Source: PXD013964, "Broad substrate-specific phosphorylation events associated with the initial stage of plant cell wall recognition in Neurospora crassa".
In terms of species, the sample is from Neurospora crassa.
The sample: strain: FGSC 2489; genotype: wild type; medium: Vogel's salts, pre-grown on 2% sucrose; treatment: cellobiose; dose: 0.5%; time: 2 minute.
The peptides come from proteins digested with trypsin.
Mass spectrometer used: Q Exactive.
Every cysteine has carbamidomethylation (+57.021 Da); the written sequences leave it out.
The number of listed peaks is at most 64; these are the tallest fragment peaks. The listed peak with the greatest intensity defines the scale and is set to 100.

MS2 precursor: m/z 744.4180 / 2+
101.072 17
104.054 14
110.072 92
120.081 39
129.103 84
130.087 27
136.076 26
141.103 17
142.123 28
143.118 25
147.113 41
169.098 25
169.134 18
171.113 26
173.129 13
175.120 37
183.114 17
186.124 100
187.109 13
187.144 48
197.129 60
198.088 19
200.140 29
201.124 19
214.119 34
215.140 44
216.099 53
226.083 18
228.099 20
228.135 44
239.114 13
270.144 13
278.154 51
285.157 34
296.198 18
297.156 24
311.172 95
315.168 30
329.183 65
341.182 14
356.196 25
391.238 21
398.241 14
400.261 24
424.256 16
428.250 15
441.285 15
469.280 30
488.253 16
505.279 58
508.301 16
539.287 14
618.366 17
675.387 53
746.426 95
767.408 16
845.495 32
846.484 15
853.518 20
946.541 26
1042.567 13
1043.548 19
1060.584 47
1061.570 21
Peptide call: LTNVNTVAGINIMK
Estimated confidence: confident, 99%
Mods: none; Backbone bonds with an ion: 12 of 13; From protein: Ribosome assembly protein Noc2 (NCU02066, Q7SEZ7); Organism: Neurospora crassa; Residues the ladder does not order: L1-T2
Fragment annotation: y1 = 147.113, y2 = 278.154, y3 = 391.238, y4 = 505.279, y5 = 618.366, y6 = 675.387, y7 = 746.426, y8 = 845.495, y9 = 946.541, y10 = 1060.584, b2 = 215.140, b3 = 329.183, b4 = 428.250, y1-H2O = 129.103, y1-NH3 = 130.087, y4-NH3 = 488.253, y10-H2O = 1042.567, y10-NH3 = 1043.548, b2-H2O = 197.129, b3-H2O = 311.172, a2 = 187.144, VA-CO internal = 143.118, VA internal = 171.113, TV-CO internal = 173.129, TV-H2O internal = 183.114, NV-CO internal = 186.124, TN-H2O internal = 198.088, IN-CO internal = 200.140, TV internal = 201.124, NV internal = 214.119, TN internal = 216.099, IN internal = 228.135, GIN internal = 285.157, TNV-H2O internal = 297.156, TNV internal = 315.168, AGIN internal = 356.196, GINI internal = 398.241, imm M = 104.054